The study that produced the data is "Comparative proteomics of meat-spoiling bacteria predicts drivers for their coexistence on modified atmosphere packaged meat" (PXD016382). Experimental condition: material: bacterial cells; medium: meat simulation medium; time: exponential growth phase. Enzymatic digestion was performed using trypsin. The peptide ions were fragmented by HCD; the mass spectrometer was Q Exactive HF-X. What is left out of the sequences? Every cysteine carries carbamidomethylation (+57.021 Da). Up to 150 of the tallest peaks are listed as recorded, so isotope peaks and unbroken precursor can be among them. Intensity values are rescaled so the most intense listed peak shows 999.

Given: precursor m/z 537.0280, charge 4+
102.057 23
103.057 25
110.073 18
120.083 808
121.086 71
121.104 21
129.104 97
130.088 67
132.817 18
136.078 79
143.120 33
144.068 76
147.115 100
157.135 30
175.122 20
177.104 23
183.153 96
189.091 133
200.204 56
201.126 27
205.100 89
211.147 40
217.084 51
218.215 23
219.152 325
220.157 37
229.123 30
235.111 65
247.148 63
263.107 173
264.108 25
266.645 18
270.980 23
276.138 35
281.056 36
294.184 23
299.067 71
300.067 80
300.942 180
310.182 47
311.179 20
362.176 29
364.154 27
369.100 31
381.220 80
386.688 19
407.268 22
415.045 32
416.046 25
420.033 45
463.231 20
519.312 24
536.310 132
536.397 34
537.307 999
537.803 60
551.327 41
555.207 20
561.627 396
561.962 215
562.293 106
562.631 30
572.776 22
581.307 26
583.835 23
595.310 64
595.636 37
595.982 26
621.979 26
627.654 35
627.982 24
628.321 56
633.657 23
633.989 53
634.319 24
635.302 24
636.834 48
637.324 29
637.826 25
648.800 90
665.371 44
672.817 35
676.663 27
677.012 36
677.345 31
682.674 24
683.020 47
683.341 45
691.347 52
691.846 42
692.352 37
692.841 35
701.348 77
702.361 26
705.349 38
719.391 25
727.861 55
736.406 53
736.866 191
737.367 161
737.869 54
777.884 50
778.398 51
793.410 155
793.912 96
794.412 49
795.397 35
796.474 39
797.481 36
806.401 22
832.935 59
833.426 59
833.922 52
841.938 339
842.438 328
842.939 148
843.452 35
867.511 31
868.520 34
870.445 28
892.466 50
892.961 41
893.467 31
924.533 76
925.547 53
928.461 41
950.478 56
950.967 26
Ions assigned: 120.083 F immonium, 121.086 F immonium iso1, 129.104 y1-H2O, 130.088 y1-NH3, 136.078 Y immonium, 147.115 y1, 183.153 int(PL-CO), 189.091 int(DT-CO), 211.147 int(PL), 217.084 int(DT), 219.152 a2, 220.157 a2 iso1, 235.111 int(AY), 247.148 b2, 263.107 int(FD), 264.108 int(FD) iso1, 310.182 y2, 362.176 b3, 364.154 int(FDT), 381.220 y3, 463.231 b4, 551.327 y5, 665.371 y6, 701.348 y14^2, 719.391 y7-NH3, 727.861 y15-H2O^2, 736.406 y7, 736.866 y15^2, 737.367 y15^2 iso1, 737.869 y15^2 iso2, 793.410 y16^2, 793.912 y16^2 iso1, 794.412 y16^2 iso2, 832.935 y17-H2O^2, 833.426 y17-NH3^2, 833.922 y17-NH3^2 iso1, 841.938 y17^2, 842.438 y17^2 iso1, 842.939 y17^2 iso2, 892.466 y18^2, 892.961 y18^2 iso1, 893.467 y18^2 iso2
Top hit: VFDTPLAESAIGGLANGLAYK + a calcium ion in place of two protons (+37.947 Da) (site open), fairly confident, 90%
Protein: Alpha-ketoacid dehydrogenase subunit beta (pdhB, A0A1D2LSI4)
Protein positions: 53-73